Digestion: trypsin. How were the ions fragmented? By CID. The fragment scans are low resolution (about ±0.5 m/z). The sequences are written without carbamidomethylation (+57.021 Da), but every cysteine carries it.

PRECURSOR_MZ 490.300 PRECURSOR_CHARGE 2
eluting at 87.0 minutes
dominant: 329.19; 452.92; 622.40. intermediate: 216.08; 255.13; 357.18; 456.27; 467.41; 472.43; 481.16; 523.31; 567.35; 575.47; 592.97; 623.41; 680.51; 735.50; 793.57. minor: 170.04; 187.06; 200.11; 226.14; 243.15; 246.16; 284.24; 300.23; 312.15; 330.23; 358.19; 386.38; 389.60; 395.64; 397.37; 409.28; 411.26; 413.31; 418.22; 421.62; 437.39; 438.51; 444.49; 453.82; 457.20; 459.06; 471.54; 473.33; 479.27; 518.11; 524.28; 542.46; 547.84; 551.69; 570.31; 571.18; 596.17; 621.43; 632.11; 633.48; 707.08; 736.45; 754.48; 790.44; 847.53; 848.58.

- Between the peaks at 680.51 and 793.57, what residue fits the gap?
  The two peaks differ by 113.06; this matches leucine or isoleucine (L/I), residue mass 113.08.

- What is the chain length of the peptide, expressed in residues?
  Residues: 9.

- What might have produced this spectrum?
  1. GEILEVLAK[Label:13C(6)15N(2)] - 0.98

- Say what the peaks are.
  y_5 567.35, y_5++ 284.24, y_6 680.51, y_7 793.57, y_7++ 397.37, b_7 754.48, y_8-H2O++ 452.92, p-H2O++ 481.16